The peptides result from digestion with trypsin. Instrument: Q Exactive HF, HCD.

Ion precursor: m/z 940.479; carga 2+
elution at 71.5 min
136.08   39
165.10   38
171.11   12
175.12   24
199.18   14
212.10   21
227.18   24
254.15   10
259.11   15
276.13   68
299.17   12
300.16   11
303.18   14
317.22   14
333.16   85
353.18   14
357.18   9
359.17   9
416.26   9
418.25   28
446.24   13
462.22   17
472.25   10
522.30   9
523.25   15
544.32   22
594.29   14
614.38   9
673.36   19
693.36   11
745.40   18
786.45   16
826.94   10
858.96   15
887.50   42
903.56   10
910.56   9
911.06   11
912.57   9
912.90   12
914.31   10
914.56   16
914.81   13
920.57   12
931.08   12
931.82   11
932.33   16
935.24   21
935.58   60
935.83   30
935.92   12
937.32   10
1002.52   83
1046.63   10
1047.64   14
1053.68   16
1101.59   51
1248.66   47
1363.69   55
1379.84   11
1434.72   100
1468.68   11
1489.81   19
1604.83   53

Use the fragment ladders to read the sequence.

Precursor (2+) at m/z 940.479: neutral mass 1878.943 Da.

Reading the y ions from the C-terminus, with water plus a proton (19.018) as the start:
y1 175.12: +156.10 = R
y2 303.18: +128.06 = Q
y3 416.26: +113.08 = L/I
y4 544.32: +128.06 = Q
y5 673.36: +129.04 = E
y6 786.45: +113.09 = L/I
y7 887.50: +101.05 = T
y8 1002.52: +115.02 = D
y9 1101.59: +99.07 = V
y10 1248.66: +147.07 = F
y11 1363.69: +115.03 = D
y12 1434.72: +71.03 = A
y14 1604.83: +170.11 = a gap that may be A + V, or G + L/I (this step gives no order)
Remaining mass between the last y ion and MH+: 275.12 = a gap that may be F + Q, or K + M(+15.99) (this step gives no order)

b series read N-terminus first; origin at a proton (1.007):
b2 276.13: +275.12 = a gap that may be F + Q, or K + M(+15.99) (this step gives no order)
b3 333.16: +57.03 = G
b4 446.24: +113.08 = L/I

These singly charged ions give only part of the sequence: <275.12>GLADFVDTLEQLQR. L = Leu or Ile.

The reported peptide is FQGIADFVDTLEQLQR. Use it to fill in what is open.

275.12 Da is FQ, whose residues add up to 275.127.
Peptide mass: 1878.948 Da (calculated).

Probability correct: 99%
Fragment annotation: 171.11 (internal-GI), 175.12 (y1), 259.11 (b2-NH3), 276.13 (b2), 299.17 (internal-QGI), 300.16 (internal-IAD), 303.18 (y2), 333.16 (b3), 357.18 (internal-GIAD), 416.26 (y3), 418.25 (a4), 446.24 (b4), 544.32 (y4), 673.36 (y5), 786.45 (y6), 887.50 (y7), 1002.52 (y8), 1101.59 (y9), 1248.66 (y10), 1363.69 (y11), 1434.72 (y12), 1604.83 (y14)